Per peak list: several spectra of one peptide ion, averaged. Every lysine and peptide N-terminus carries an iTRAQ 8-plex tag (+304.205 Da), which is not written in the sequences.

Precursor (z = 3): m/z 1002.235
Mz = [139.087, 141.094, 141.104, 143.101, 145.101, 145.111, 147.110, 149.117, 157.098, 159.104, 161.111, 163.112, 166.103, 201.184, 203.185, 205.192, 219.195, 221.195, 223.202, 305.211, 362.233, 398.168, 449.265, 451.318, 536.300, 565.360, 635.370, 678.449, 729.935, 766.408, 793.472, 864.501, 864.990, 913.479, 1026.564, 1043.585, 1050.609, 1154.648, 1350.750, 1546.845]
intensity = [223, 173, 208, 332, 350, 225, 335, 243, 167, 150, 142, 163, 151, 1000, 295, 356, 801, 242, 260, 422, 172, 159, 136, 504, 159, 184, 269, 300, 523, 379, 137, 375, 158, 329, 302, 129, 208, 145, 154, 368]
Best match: GSSVMFLKPGDQVSVADLNK - very strong
Mods: only the fixed ones; Formula: C112[13C]21H222N33[15N]3O39S; Intensity explained: 44%; Protein match: D-alanyl-D-alanine carboxypeptidase DacC (dacC, P08506); Order not shown by the fragments: P9-V13, S14-V15
Peak annotations:
305.211: whole tag
362.233: b(1)
398.168: int. PGDQ
449.265: b(2)
451.318: y(1)
536.300: b(3)
565.360: y(2)
635.370: b(4)
678.449: y(3)
729.935: b(8) 2+
766.408: b(5)
793.472: y(4)
864.501: y(5)
913.479: b(6)
1026.564: b(7)
1050.609: y(7)
1546.845: y(12)

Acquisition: Species of origin: Escherichia coli. The method of fragmentation was HCD.